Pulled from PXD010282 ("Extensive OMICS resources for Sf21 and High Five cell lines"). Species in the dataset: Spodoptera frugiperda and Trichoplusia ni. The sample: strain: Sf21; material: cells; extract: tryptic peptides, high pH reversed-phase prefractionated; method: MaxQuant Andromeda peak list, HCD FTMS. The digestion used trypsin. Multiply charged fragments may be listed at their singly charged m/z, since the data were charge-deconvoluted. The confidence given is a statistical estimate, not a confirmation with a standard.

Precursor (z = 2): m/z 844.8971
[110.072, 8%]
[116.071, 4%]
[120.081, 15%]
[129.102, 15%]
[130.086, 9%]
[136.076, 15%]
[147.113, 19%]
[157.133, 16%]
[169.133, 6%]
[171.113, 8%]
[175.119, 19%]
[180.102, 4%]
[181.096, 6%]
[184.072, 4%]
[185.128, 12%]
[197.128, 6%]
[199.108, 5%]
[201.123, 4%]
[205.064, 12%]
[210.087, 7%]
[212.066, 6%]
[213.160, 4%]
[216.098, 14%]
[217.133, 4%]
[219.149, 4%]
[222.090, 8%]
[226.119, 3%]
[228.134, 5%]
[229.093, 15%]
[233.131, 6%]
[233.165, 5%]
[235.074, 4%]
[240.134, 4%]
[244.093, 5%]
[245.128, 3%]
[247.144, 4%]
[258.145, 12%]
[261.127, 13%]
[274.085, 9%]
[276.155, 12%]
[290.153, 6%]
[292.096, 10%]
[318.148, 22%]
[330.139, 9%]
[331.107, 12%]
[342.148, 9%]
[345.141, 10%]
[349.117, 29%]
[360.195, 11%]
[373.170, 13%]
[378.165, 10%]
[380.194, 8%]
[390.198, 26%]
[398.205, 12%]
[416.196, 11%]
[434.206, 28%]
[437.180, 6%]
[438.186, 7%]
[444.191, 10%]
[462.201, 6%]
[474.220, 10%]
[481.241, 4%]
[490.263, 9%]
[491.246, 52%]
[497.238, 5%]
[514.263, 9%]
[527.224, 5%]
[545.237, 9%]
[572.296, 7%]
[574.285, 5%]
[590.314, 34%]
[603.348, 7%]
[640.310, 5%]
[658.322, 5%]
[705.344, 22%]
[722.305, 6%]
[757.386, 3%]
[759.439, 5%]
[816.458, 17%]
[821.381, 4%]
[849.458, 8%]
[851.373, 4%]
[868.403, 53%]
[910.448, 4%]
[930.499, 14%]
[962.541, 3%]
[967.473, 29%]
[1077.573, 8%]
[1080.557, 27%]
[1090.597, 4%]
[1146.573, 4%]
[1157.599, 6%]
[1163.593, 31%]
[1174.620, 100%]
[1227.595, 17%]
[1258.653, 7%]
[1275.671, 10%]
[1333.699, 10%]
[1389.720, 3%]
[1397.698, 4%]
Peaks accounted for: 147.113 (y1 +K); 276.155 (y2 +E); 390.198 (y3 +N); 491.246 (y4 +T); 590.314 (y5 +V); 705.344 (y6 +D); 868.403 (y7 +Y); 967.473 (y8 +V); 1080.557 (y9 +L); 1227.595 (y10 +M[Oxidation]); 1397.698 (y12 +GI); 292.096 (b3 +GSM[Oxidation]); 349.117 (b4 +G); 462.201 (b5 +I); 129.102 (y1-H2O); 130.086 (y1-NH3); 258.145 (y2-H2O); 373.170 (y3-NH3); 474.220 (y4-NH3); 851.373 (y7-NH3); 1163.593 (y10-CH4SO); 1333.699 (y12-CH4SO); 274.085 (b3-H2O); 331.107 (b4-H2O); 398.205 (b5-CH4SO); 444.191 (b5-H2O); 545.237 (b6-CH4SO); 658.322 (b7-CH4SO); 757.386 (b8-CH4SO); 434.206 (a5); 318.148 (M[Oxidation]GI internal); 345.141 (TNE internal); 360.195 (M[Oxidation]LV internal); 378.165 (VYD internal); 136.076 (immonium Y)
Putative peptide: GSM[Oxidation]GIM[Oxidation]LVYDVTNEK [99%]
Modified residues: oxidation on M3 and oxidation on M6; Precursor mass error: -0.0 ppm; Explained intensity: 52%; Bond coverage: 12 of 14; Order taken from the database: G1-M3